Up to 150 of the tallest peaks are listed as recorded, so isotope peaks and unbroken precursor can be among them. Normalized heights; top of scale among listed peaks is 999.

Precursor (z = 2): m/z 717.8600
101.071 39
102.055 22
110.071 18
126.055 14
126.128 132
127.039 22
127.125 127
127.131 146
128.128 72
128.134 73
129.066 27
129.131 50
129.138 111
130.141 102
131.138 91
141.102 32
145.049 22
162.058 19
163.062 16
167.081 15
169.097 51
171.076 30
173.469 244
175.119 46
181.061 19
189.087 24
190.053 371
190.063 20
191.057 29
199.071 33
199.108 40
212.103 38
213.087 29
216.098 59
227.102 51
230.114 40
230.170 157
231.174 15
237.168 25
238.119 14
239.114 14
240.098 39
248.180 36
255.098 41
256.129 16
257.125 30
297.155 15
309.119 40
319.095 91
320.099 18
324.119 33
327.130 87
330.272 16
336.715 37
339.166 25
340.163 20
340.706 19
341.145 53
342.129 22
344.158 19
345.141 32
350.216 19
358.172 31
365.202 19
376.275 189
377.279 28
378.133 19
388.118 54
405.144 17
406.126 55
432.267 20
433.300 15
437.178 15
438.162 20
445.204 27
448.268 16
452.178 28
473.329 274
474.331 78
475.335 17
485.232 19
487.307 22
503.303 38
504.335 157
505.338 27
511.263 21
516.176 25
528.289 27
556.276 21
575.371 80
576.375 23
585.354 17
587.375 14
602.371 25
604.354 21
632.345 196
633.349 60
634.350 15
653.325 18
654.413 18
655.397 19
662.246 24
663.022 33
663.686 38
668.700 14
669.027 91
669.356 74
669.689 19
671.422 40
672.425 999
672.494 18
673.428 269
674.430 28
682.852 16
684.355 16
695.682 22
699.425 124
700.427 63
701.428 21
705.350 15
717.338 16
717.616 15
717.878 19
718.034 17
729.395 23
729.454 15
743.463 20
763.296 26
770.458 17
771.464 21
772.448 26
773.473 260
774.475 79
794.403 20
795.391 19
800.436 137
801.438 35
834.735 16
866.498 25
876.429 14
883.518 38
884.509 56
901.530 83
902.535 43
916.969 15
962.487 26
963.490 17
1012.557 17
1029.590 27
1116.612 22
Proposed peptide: (+42.01)-M(+15.99)ESQQTPAQK(+229.16)
How sure: 99%
Mods: acetylation on the N-terminus, oxidation on M1 and a TMT 6/10/11-plex tag on K10 | Chemical formula: C56[13C]4H100N15[15N]O22S | Error: +2.2 ppm | Intensity explained: 61% | Cleavages seen: 9 of 9 | Protein: Proteophosphoglycan 5 (CTHT_0023600, G0S502) | Order taken from the database: none
Fragment ions:
  101.071 Imm-Q
  102.055 Imm-E
  126.128 reporter ion
  127.125 reporter ion
  127.131 reporter ion
  128.128 reporter ion
  128.134 reporter ion
  129.131 reporter ion
  129.138 reporter ion
  130.141 reporter ion
  131.138 reporter ion
  141.102 int PA-CO
  162.058 a1+
  169.097 int PA
  190.053 b1+
  191.057 b1+ iso1
  199.108 int TP
  212.103 int QT-H2O
  216.098 int SQ
  230.114 int QT
  230.170 intact tag
  231.174 intact tag iso1
  255.098 b2-CH4SO+
  257.125 int QQ
  297.155 int PAQ
  319.095 b2+
  320.099 b2+ iso1
  327.130 int ESQ-H2O
  340.163 int QQT-H2O
  342.129 b3-CH4SO+
  344.158 int SQQ
  345.141 int ESQ
  358.172 int QQT
  376.275 y1+
  377.279 y1+ iso1
  378.133 a3+
  388.118 b3-H2O+
  406.126 b3+
  445.204 int SQQT
  487.307 y2-NH3+
  504.335 y2+
  505.338 y2+ iso1
  516.176 b4-H2O+
  575.371 y3+
  576.375 y3+ iso1
  654.413 y4-H2O+
  655.397 y4-NH3+
  662.246 b5+
  672.425 y4+
  673.428 y4+ iso1
  674.430 y4+ iso2
  763.296 b6+
  773.473 y5+
  774.475 y5+ iso1
  883.518 y6-H2O+
  884.509 y6-NH3+
  901.530 y6+
  902.535 y6+ iso1
  1012.557 y7-NH3+
  1029.590 y7+
  1116.612 y8+

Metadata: Sample origin: Thermochaetoides thermophila. Sample details: strain: CGMCC 3.17990; material: mycelium; medium: CCM medium; time: 3 days growth; temperature: 30, 50 and 55 °C mixed in one TMT set; fraction: 2. The peptides come from proteins digested with trypsin. Mass spectrometer: Q Exactive Plus. Fragmentation method: HCD.